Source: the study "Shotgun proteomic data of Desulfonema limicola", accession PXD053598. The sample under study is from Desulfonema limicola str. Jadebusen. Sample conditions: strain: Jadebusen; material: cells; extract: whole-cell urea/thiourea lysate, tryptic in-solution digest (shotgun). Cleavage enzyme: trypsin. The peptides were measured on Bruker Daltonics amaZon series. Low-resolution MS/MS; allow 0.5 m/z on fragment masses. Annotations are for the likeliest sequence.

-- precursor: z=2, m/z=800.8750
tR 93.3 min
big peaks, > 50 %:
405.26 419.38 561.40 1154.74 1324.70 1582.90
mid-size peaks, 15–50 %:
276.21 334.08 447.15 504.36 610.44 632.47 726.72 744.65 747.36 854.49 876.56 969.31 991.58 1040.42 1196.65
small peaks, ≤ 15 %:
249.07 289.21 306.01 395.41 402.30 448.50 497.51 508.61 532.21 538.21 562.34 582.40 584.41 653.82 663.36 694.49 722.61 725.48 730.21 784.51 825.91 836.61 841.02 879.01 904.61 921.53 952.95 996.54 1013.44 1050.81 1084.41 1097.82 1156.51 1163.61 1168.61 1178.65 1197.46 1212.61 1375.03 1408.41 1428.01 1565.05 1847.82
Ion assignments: [(276.21, "y2 +TR"), (405.26, "y3 +E"), (504.36, "y4 +V"), (561.40, "y5 +G"), (632.47, "y6 +A"), (747.36, "y7 +D"), (876.56, "y8 +E"), (991.58, "y9 +D"), (1154.74, "y10 +Y"), (1324.70, "y12 +GI"), (744.65, "y13++ +Y"), (334.08, "b3 +IYG"), (447.15, "b4 +I"), (610.44, "b5 +Y"), (725.48, "b6 +D"), (854.49, "b7 +E"), (1040.42, "b9 +DA"), (1196.65, "b11 +GV"), (653.82, "y12-H2O++"), (836.61, "b7-H2O"), (1178.65, "b11-H2O"), (419.38, "a4"), (582.40, "a5"), (1168.61, "a11"), (562.34, "y5 isotope"), (1197.46, "b11 isotope")]
Best match: IYGIYDEDAGVETR
Confidence in the match: 0.99
PTMs: none | Elemental formula: C70H105N17O26 | Calculated monoisotopic mass: 1599.7417 Da | Share of listed intensity explained: 69% | Backbone bonds with an ion: 12 of 13 | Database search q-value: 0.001 | From protein: Alkyl hydroperoxide reductase C (dnl_49420, A0A975BC65) | Taxon: Desulfonema limicola | Observed mass: 1599.735 Da | Residues the ladder does not order: T13-R14